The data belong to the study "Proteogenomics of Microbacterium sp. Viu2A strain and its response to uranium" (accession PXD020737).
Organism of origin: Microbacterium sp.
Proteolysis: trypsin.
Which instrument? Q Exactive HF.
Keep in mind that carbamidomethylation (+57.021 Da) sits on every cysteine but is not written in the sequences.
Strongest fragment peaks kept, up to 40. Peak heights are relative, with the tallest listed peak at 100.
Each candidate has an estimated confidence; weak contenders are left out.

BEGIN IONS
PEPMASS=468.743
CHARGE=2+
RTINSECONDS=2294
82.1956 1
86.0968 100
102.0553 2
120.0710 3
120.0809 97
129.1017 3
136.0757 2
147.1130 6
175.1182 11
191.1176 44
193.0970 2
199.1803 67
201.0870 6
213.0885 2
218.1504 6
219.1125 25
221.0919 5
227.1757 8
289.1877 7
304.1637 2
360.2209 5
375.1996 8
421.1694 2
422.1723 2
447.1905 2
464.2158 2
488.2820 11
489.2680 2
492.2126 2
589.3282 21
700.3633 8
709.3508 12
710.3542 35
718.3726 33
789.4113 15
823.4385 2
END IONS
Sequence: FAETLAER, almost certain
PTMs: none
Formula: C41H65N11O14
Monoisotopic mass: 935.4712 Da
Stretches of unproven order: none
Marked peaks: 175.1182 y1; 304.1637 y2; 375.1996 y3; 488.2820 y4; 589.3282 y5; 718.3726 y6; 789.4113 y7; 219.1125 b2; 700.3633 y6-H2O; 191.1176 a2; 201.0870 AE internal; 86.0968 imm L/I; 102.0553 imm E; 120.0809 imm F
Probable second peptide in the scan: LIGYEAAAK (2+, m/z 468.26): 147.1130 y1; 218.1504 y2; 227.1757 b2; 289.1877 y3; 360.2209 y4; 489.2680 y5; 709.3508 y7